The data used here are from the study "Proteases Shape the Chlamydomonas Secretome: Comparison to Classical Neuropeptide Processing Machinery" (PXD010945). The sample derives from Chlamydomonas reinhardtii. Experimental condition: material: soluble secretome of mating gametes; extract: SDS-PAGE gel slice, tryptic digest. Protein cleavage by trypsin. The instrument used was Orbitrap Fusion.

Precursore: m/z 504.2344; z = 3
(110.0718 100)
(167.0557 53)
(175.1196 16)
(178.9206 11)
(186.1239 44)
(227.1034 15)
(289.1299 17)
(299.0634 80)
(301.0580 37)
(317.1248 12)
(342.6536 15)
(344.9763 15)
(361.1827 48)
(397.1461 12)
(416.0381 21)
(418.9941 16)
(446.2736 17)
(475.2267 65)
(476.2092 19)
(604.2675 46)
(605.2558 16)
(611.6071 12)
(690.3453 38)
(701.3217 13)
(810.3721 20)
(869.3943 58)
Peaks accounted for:
imm(H) 110.0718
y4 475.2267
y3 361.1827
y5 604.2675
a2 186.1239
b8 810.3721
y1 175.1196
y6-NH3^2 342.6536
int(PE) 227.1034
y6 701.3217
int(HGSD) 397.1461
Likeliest peptide: NVIHGSDSPENGER, probability 0.90
Mass error: +0.4 ppm
Share of listed intensity explained: 48%
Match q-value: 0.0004
Protein's organism: Chlamydomonas reinhardtii
Stretches of unproven order: N1-S8, G12-E13